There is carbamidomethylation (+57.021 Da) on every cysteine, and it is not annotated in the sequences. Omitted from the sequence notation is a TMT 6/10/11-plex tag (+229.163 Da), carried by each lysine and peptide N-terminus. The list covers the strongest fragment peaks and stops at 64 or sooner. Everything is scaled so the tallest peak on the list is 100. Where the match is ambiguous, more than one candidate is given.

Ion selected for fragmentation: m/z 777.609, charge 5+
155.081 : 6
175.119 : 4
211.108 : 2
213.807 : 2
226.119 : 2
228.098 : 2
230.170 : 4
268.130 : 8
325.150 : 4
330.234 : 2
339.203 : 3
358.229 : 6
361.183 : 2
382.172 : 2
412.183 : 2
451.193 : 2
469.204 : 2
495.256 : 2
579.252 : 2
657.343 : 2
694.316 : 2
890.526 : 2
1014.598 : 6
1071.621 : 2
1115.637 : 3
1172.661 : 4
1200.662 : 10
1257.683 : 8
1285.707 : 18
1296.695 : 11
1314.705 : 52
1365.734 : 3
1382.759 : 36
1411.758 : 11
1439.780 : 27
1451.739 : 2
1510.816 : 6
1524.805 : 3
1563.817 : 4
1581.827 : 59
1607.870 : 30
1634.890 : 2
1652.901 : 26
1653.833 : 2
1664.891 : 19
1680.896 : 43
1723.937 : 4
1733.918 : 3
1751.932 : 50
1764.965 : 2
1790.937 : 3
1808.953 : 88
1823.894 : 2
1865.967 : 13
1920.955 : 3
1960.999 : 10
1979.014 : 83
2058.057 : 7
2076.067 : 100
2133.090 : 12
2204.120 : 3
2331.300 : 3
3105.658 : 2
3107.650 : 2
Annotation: y1 = 175.119; y3 = 361.183; y8 = 1115.637; y9 = 1172.661; y10 = 1285.707; y11 = 1382.759; y12 = 1439.780; y13 = 1510.816; y14 = 1607.870; y15 = 1664.891; y18 = 1865.967; y19 = 1979.014; y22 = 2204.120; b2 = 358.229; b5 = 657.343; b6 = 1014.598; b7 = 1071.621; b8 = 1200.662; b9 = 1257.683; b10 = 1314.705; b11 = 1411.758; b12 = 1524.805; b13 = 1581.827; b14 = 1680.896; b15 = 1751.932; b16 = 1808.953; b19 = 2076.067; b20 = 2133.090; b34++ = 1790.937; y11-NH3 = 1365.734; y19-H2O = 1960.999; b10-H2O = 1296.695; b13-H2O = 1563.817; b15-H2O = 1733.918; b19-H2O = 2058.057; a2 = 330.234; a14 = 1652.901; a15 = 1723.937; internal-GP = 155.081; internal-PP[Oxidation] = 211.108; internal-AGP = 226.119; internal-P[Oxidation]GG = 228.098; internal-GPP[Oxidation] = 268.130; internal-GGPP[Oxidation] = 325.150; internal-P[Oxidation]GP[Oxidation]Q = 412.183; internal-P[Oxidation]GP[Oxidation]QG = 469.204; internal-PP[Oxidation]GVAG = 495.256; intact tag = 230.170
Assignment: GAP[Oxidation]GEKGEGGPP[Oxidation]GVAGPP[Oxidation]GGSGPAGPP[Oxidation]GP[Oxidation]QGVKGER
Confidence: leaning, 70%
Precursor neutral mass: 3883.009 Da

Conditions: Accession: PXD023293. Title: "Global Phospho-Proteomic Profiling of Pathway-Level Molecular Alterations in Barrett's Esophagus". The sample was obtained from Homo sapiens. Sample details: material: esophageal biopsy; multiplexed: Barrett's esophagus, paired adjacent normal and non-Barrett's control biopsies. Protease used: trypsin. Instrument = Q Exactive HF-X. The peak lists were processed by MaxQuant, which moves fragments of known charge to their 1+ m/z.